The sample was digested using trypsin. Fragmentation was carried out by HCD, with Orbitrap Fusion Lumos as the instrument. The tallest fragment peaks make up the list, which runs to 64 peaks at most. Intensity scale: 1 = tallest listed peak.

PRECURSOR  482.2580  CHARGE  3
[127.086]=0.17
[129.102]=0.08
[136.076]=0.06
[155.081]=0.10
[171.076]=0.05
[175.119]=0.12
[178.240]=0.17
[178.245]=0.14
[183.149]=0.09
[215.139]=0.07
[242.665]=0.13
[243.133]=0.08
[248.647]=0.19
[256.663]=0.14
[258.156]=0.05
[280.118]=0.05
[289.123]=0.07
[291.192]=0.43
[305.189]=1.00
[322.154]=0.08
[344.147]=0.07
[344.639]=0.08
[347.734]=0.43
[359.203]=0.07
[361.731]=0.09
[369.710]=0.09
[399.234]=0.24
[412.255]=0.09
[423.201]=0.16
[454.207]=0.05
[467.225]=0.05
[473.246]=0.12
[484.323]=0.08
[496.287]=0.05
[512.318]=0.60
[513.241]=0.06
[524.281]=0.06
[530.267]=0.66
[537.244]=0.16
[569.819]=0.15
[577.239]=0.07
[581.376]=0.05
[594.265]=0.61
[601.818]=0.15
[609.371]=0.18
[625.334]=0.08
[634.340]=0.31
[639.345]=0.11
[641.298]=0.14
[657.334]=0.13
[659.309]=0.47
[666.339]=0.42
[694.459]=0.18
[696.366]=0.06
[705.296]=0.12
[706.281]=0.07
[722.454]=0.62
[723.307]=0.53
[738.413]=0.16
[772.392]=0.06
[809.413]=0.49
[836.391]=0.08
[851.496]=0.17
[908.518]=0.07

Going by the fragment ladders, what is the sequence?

Neutral mass 1443.752 Da (precursor m/z 482.2580, 3+).

The y-ion series, read from the C-terminus, with a start of 19.018 (water plus a proton):
y1 175.119: +156.101 = R
y2 322.154: +147.035 = M(+15.99)
y3 423.201: +101.047 = T
y4 537.244: +114.043 = N
y5 594.265: +57.021 = G
y6 723.307: +129.042 = E
y7 836.391: +113.084 = L/I
Difference between MH+ and the last y ion: 608.37 = a stretch that the mass alone does not identify

From the N-terminus, the b series, with one proton (1.007) as its origin:
b2 243.133: +242.126 = a gap, perhaps E + L/I, or K + N
b3 399.234: +156.101 = R
b4 512.318: +113.084 = L/I
b5 609.371: +97.053 = P
b6 722.454: +113.083 = L/I
b7 851.496: +129.042 = E
b8 908.518: +57.022 = G

Result: <242.126>RLPLEGNTM[Oxidation]R, incomplete where a mass is shown. Read L as L or I.

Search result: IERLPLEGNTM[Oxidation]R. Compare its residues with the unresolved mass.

IE weighs 242.127, for the gap of 242.126.
Whole peptide: calculated 1443.750 Da, measured 1443.752.

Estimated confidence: confident, 99%
What each peak is:
175.12	y1
322.15	y2
423.20	y3
537.24	y4
594.27	y5
723.31	y6
836.39	y7
467.23	y8++
601.82	y10++
666.34	y11++
243.13	b2
399.23	b3
512.32	b4
256.66	b4++
609.37	b5
305.19	b5++
722.45	b6
361.73	b6++
851.50	b7
908.52	b8
258.16	y2-CH4SO
359.20	y3-CH4SO
473.25	y4-CH4SO
530.27	y5-CH4SO
577.24	y5-NH3
289.12	y5-NH3++
659.31	y6-CH4SO
705.30	y6-H2O
706.28	y6-NH3
772.39	y7-CH4SO
569.82	y10-CH4SO++
634.34	y11-CH4SO++
657.33	y11-H2O++
215.14	a2
484.32	a4
581.38	a5
694.46	a6
496.29	internal-ERLP